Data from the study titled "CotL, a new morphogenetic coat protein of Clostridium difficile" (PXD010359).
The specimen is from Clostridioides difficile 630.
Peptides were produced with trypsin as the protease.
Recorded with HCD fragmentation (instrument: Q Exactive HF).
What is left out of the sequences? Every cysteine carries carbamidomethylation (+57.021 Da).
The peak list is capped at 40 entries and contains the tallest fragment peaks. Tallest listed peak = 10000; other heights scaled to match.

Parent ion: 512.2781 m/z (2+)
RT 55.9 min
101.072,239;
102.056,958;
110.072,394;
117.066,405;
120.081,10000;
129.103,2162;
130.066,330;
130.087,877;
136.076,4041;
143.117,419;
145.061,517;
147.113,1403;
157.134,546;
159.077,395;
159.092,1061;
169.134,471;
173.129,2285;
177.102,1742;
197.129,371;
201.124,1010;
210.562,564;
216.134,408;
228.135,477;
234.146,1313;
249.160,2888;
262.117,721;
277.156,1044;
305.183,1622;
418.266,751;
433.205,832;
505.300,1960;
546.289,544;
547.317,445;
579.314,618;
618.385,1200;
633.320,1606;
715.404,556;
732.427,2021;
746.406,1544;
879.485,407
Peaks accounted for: 147.113 = y1, 234.146 = y2, 305.183 = y3, 418.266 = y4, 505.300 = y5, 618.385 = y6, 732.427 = y7, 145.061 = b2, 129.103 = y1-18, 130.087 = y1-17, 216.134 = y2-18, 715.404 = y7-17, 117.066 = a2, 159.077 = internal AS, 173.129 = internal LS-28, 201.124 = internal LS, 228.135 = internal NL, 262.117 = internal FN, 120.081 = Imm-F
Candidate: SGFNLSIASK
Est. probability: 0.99
Also possible: none in contention
Modifications: none
Formula: C45H74N12O15
Monoisotopic mass: 1022.5397 Da
Matched intensity: 59%
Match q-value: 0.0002
Protein: Transcriptional regulator, LysR family (CD630_26750, Q183A9)
Position in protein: 15-24
Precursor neutral mass: 1022.542 Da